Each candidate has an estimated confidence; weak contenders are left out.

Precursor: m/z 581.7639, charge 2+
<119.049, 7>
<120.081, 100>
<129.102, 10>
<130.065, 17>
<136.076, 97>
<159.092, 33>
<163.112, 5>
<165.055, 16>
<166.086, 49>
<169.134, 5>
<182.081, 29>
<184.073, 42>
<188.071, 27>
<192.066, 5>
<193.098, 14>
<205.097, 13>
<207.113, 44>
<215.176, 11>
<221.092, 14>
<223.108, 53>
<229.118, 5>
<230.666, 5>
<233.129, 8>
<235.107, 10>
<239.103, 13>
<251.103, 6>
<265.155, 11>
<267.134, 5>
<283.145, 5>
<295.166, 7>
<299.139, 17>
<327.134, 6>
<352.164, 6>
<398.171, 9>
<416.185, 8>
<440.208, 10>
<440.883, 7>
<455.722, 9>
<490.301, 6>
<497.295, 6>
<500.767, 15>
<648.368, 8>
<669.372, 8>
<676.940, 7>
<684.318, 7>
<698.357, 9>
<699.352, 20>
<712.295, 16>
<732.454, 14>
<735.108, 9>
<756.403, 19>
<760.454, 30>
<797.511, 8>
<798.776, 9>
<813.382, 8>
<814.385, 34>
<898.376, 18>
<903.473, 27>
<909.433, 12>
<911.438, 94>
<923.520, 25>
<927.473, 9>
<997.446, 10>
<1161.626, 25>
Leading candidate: YYAADQWVF - secure, 99%
PTMs: none | Elemental formula: C58H71N11O15 | Mass error: +0.1 ppm | Matched intensity: 31% | Backbone bonds with an ion: 5 of 8 | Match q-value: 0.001 | Protein: C-C chemokine receptor type 4 (CCR4, P51679) | Protein's organism: Homo sapiens | Precursor neutral mass: 1161.513 Da
Fragment matches:
<119.049, 7> = unknown
<120.081, 100> = immonium F
<129.102, 10> = unknown
<130.065, 17> = unknown
<136.076, 97> = immonium Y
<159.092, 33> = immonium W
<163.112, 5> = unknown
<165.055, 16> = unknown
<166.086, 49> = y1
<169.134, 5> = unknown
<182.081, 29> = unknown
<184.073, 42> = unknown
<188.071, 27> = unknown
<192.066, 5> = unknown
<193.098, 14> = unknown
<205.097, 13> = unknown
<207.113, 44> = unknown
<215.176, 11> = unknown
<221.092, 14> = unknown
<223.108, 53> = unknown
<229.118, 5> = unknown
<230.666, 5> = unknown
<233.129, 8> = unknown
<235.107, 10> = unknown
<239.103, 13> = unknown
<251.103, 6> = unknown
<265.155, 11> = y2
<267.134, 5> = unknown
<283.145, 5> = unknown
<295.166, 7> = unknown
<299.139, 17> = a2
<327.134, 6> = b2
<352.164, 6> = unknown
<398.171, 9> = b3
<416.185, 8> = unknown
<440.208, 10> = unknown
<440.883, 7> = unknown
<455.722, 9> = unknown
<490.301, 6> = unknown
<497.295, 6> = unknown
<500.767, 15> = unknown
<648.368, 8> = unknown
<669.372, 8> = unknown
<676.940, 7> = unknown
<684.318, 7> = unknown
<698.357, 9> = unknown
<699.352, 20> = unknown
<712.295, 16> = b6
<732.454, 14> = unknown
<735.108, 9> = unknown
<756.403, 19> = unknown
<760.454, 30> = unknown
<797.511, 8> = unknown
<798.776, 9> = unknown
<813.382, 8> = unknown
<814.385, 34> = unknown
<898.376, 18> = b7
<903.473, 27> = unknown
<909.433, 12> = unknown
<911.438, 94> = unknown
<923.520, 25> = unknown
<927.473, 9> = unknown
<997.446, 10> = b8
<1161.626, 25> = unknown

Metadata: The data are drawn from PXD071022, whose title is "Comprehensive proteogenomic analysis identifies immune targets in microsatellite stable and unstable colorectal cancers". Material from Homo sapiens was analysed. Sample conditions: material: primary tumor tissue (colon); clinical group: colorectal adenocarcinoma; extract: HLA class I peptides (W6/32 immunoprecipitation). Which protease was used? None; the peptides were measured undigested. Note that the instrument was Orbitrap Ascend.